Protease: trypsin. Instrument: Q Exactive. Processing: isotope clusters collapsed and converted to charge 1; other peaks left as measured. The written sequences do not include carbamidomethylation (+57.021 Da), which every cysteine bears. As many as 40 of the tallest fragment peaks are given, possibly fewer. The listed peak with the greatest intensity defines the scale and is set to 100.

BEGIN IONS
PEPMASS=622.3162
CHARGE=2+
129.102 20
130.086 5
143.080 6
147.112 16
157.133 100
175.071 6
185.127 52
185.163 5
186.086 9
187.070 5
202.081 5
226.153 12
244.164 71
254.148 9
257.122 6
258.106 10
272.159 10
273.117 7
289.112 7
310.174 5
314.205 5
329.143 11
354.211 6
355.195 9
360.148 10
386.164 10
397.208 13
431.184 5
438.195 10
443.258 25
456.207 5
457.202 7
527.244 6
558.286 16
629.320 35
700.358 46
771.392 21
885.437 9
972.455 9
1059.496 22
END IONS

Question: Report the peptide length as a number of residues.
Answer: The peptide is 13 residues long.

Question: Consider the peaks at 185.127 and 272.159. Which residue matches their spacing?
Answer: Observed 87.032, residue mass 87.032, matched to serine (S).

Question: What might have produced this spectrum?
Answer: ALSSNAAADAQPK 0.99

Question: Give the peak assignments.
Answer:
y1-H2O+ 129.102
y1-NH3+ 130.086
int(AA) 143.080
y1+ 147.112
a2+ 157.133
int(SS) 175.071
b2+ 185.127
int(NA) 186.086
int(AD) 187.070
int(SN) 202.081
y2-H2O+ 226.153
y2+ 244.164
b3-H2O+ 254.148
int(NAA) 257.122
int(AAD) 258.106
b3+ 272.159
int(SNA) 273.117
int(SSN) 289.112
int(AAAD) 329.143
y3-H2O+ 354.211
y3-NH3+ 355.195
int(SSNA) 360.148
int(ADAQ) 386.164
y4+ 443.258
b5-NH3+ 456.207
b6-NH3+ 527.244
y5+ 558.286
y6+ 629.320
y7+ 700.358
y8+ 771.392
y9+ 885.437
y11+ 1059.496

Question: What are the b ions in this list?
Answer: b2 and b3.

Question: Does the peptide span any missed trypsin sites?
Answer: It has none.

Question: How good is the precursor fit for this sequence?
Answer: The mass error is -2.1 ppm, as the calculated m/z is 622.3175.